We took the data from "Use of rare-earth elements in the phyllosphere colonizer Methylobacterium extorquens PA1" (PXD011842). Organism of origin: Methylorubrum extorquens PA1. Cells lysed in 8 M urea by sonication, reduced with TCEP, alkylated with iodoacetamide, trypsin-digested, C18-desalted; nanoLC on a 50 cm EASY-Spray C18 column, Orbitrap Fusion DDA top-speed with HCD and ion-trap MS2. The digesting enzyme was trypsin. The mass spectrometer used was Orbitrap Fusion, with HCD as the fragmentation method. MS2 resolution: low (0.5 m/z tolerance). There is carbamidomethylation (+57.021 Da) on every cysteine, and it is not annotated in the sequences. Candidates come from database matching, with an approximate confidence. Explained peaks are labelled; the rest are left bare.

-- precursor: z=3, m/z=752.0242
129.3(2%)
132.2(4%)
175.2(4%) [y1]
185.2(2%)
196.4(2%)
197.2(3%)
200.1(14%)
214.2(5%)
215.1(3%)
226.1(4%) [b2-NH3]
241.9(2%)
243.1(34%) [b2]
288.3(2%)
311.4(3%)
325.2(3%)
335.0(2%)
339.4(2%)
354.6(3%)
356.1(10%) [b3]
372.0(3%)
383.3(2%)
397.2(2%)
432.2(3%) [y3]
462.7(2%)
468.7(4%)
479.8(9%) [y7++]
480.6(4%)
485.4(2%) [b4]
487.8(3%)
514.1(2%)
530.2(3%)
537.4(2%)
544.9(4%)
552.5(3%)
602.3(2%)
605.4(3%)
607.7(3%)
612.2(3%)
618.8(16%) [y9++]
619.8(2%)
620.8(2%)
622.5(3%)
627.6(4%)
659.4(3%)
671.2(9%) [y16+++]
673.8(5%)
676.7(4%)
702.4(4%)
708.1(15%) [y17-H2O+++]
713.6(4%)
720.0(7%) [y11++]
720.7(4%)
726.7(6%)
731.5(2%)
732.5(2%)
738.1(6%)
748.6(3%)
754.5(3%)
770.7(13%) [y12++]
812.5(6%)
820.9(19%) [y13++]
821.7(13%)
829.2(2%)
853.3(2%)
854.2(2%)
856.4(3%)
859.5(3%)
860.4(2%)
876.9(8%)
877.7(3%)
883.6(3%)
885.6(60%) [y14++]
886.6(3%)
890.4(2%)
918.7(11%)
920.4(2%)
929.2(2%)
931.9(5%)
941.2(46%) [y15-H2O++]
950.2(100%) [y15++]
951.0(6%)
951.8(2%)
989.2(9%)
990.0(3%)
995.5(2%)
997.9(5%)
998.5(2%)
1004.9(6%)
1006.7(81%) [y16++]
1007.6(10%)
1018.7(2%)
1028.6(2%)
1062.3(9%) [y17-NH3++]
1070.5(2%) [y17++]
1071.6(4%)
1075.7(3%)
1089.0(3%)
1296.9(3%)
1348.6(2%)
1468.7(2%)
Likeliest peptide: [+43.0058]-AQIEETTSDYDREKLQER
Probability correct: 80%
Measured neutral mass: 2253.051 Da